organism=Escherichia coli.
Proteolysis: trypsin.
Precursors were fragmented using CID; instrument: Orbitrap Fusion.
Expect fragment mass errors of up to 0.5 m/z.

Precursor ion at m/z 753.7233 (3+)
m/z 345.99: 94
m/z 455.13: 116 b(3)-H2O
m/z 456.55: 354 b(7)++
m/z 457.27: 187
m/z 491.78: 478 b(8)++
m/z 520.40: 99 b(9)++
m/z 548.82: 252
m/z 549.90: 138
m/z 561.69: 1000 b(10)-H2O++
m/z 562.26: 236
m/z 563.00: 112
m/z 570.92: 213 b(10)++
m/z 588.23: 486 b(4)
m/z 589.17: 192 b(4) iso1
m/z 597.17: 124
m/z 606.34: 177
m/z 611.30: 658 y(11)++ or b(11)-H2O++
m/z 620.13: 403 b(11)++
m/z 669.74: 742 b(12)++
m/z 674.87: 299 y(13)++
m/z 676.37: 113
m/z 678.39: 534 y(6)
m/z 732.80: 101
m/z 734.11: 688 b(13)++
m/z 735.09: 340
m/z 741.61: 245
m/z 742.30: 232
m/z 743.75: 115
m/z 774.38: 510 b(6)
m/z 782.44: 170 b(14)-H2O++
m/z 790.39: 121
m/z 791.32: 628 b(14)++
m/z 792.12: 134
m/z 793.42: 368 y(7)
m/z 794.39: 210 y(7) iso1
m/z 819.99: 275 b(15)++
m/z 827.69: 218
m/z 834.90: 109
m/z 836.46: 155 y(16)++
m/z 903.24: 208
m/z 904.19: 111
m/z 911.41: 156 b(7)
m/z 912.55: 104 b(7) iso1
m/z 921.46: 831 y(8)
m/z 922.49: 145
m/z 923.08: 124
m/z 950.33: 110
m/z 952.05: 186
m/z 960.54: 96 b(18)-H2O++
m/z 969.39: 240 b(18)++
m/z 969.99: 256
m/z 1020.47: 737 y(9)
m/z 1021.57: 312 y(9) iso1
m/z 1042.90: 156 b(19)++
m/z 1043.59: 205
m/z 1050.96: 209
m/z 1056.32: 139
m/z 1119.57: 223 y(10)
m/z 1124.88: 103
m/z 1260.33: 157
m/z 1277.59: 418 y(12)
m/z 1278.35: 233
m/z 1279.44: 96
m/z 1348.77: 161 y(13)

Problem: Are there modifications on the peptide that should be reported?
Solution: Yes, it bears a TMT 6/10/11-plex tag on the N-terminus.

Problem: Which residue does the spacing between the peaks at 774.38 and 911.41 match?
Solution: The separation is 137.03, consistent with histidine (H) at residue mass 137.06.

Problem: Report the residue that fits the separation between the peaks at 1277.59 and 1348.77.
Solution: The separation is 71.18, consistent with alanine (A) at residue mass 71.04.

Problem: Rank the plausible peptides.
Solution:
- [+229.1629]-GEGDSVHAGTVVQDGSVLFR, secure